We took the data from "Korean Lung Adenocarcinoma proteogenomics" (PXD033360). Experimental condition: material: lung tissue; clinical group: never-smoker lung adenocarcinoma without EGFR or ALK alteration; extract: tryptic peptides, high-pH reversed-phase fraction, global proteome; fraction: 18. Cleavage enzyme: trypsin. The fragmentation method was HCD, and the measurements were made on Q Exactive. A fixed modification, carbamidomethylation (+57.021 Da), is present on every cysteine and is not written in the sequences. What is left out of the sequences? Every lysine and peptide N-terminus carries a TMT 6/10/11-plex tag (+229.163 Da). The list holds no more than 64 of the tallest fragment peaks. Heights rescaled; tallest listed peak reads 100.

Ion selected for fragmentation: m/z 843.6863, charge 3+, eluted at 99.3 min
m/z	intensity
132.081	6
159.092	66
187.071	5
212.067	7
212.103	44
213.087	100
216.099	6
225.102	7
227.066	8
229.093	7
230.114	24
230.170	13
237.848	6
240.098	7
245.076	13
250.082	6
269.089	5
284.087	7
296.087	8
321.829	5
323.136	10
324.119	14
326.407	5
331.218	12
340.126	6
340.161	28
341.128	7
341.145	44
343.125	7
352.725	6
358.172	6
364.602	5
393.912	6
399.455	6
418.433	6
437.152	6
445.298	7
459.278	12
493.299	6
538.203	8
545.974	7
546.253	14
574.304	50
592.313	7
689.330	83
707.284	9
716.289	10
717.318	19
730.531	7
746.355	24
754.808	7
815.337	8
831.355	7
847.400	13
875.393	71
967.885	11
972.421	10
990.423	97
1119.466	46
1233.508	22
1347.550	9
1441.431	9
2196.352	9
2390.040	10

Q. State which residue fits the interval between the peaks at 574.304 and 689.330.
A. The gap comes to 115.026. The residue that fits is aspartate (D), residue mass 115.027.

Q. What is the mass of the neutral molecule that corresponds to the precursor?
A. 2528.037 Da, where the mass equals 3 times (m/z − 1.00728).

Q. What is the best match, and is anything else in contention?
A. TQDDGEDENNTWNGNSTQQM[Oxidation] (strong, 85%) or TQDDGEDENNTW[Oxidation]NGNSTQQM (very weak, 5%)
The fragments leave the site open.

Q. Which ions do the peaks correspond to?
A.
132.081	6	?
159.092	66	immonium W
187.071	5	internal GE
212.067	7	?
212.103	44	?
213.087	100	?
216.099	6	internal NT
225.102	7	?
227.066	8	internal ED-H2O
229.093	7	internal NN
230.114	24	y2-CH4SO
230.170	13	cleaved tag
237.848	6	?
240.098	7	?
245.076	13	internal ED
250.082	6	?
269.089	5	?
284.087	7	?
296.087	8	?
321.829	5	?
323.136	10	?
324.119	14	?
326.407	5	?
331.218	12	b1
340.126	6	?
340.161	28	?
341.128	7	?
341.145	44	?
343.125	7	?
352.725	6	?
358.172	6	y3-CH4SO
364.602	5	?
393.912	6	?
399.455	6	?
418.433	6	?
437.152	6	?
445.298	7	?
459.278	12	b2
493.299	6	?
538.203	8	?
545.974	7	?
546.253	14	y5-CH4SO
574.304	50	b3
592.313	7	?
689.330	83	b4
707.284	9	?
716.289	10	?
717.318	19	y7-CH4SO
730.531	7	?
746.355	24	b5
754.808	7	?
815.337	8	?
831.355	7	y8-CH4SO
847.400	13	a6
875.393	71	b6
967.885	11	?
972.421	10	?
990.423	97	b7
1119.466	46	b8
1233.508	22	b9
1347.550	9	b10
1441.431	9	?
2196.352	9	?
2390.040	10	?